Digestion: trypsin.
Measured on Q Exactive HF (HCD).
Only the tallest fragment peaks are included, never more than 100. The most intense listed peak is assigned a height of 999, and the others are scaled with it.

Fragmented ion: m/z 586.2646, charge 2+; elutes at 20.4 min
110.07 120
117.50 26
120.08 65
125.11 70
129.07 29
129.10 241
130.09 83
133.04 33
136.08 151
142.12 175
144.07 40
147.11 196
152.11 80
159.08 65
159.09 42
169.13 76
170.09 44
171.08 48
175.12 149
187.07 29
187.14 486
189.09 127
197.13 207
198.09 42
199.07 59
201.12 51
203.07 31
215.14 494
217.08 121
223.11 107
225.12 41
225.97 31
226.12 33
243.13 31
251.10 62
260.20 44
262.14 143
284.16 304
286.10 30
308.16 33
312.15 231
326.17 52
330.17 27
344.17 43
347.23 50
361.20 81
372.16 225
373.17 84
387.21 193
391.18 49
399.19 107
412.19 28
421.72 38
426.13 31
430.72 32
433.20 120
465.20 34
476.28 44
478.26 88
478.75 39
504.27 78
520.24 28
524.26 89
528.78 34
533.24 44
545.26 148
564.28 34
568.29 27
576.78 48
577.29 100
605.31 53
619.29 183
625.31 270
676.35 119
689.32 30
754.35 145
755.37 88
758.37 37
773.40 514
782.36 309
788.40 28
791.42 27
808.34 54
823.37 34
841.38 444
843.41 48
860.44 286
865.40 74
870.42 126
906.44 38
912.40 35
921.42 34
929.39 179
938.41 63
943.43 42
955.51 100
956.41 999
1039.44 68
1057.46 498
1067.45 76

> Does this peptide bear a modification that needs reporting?
Yes. Present: oxidation on M3.

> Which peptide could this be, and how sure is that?
EIM(ox)YDLEDK (confidence 99%)

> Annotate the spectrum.
a2	215.14
y6	782.36
y1-H2O	129.10
b3-H2O	372.16
y1	147.11
y5	619.29
y7	929.39
imm(Y)	136.08
y2	262.14
y7-CH4SO(2+)	433.20
y3-H2O	373.17
y1-NH3	130.09
y4	504.27
y7-CH4SO	865.40
b3-CH4SO	326.17
y3	391.18
b2-H2O	225.12
y7(2+)	465.20
b2	243.13

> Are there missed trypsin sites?
No missed sites.

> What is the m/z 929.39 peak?
It is y7 at m/z 929.39: the last 7 residues (MYDLEDK), charge 1+.

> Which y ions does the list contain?
y1, y2, y3, y4, y5, y6 and y7.

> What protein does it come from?
Serine hydroxymethyltransferase (F2P81_012274, A0A6A4SH83), residues 755 to 763; it is shared, with other genes numbering 2.